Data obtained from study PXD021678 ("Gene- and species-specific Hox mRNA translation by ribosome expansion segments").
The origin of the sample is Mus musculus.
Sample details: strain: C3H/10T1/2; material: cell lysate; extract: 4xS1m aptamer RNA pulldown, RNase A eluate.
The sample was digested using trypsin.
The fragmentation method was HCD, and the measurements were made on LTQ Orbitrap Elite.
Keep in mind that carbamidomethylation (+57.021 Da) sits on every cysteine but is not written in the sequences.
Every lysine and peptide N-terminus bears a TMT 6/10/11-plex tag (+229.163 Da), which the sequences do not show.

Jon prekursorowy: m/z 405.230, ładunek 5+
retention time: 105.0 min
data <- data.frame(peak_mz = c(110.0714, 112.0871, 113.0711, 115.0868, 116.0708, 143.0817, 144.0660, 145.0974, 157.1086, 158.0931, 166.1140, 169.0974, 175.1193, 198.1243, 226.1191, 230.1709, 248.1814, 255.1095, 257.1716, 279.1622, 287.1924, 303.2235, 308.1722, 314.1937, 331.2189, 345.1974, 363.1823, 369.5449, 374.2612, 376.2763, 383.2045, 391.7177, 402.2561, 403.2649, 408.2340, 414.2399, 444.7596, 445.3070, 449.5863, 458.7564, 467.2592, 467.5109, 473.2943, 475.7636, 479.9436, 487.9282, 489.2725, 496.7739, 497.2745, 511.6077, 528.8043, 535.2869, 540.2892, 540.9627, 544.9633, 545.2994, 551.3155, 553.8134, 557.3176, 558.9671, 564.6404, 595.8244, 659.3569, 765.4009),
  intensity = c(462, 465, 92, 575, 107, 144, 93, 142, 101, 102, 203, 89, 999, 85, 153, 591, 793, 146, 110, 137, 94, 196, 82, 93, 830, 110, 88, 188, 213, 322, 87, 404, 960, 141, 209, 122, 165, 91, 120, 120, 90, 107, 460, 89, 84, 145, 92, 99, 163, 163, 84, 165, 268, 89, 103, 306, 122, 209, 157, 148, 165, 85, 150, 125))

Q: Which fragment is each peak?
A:
  112.0871 Imm-R-NH3
  115.0868 int(AA-CO)
  143.0817 int(AA)
  157.1086 y1-H2O
  158.0931 y1-NH3
  166.1140 y2^2+
  169.0974 int(PA)
  175.1193 y1
  198.1243 int(PQ-CO)
  226.1191 int(PQ)
  230.1709 intact tag
  279.1622 y4^2+
  303.2235 a1
  314.1937 y2-NH3
  331.2189 b1
  369.5449 y9^3+
  374.2612 a2
  383.2045 y6-NH3^2+
  391.7177 y6^2+
  402.2561 b2
  408.2340 b6^2+
  414.2399 b10^3+
  458.7564 b7^2+
  473.2943 b3
  489.2725 b12^3+
  496.7739 y8-NH3^2+
  540.2892 y4-NH3
  540.9627 y14^3+
  545.2994 y9-NH3^2+
  553.8134 y9^2+
  557.3176 y4
  564.6404 b14^3+
  595.8244 y10-NH3^2+
  659.3569 b5
  765.4009 y6-NH3

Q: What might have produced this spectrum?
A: TAAADRTPARPQPERR
Confidence: 99%

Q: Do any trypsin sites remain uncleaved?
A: 2 missed: after R6 and R15.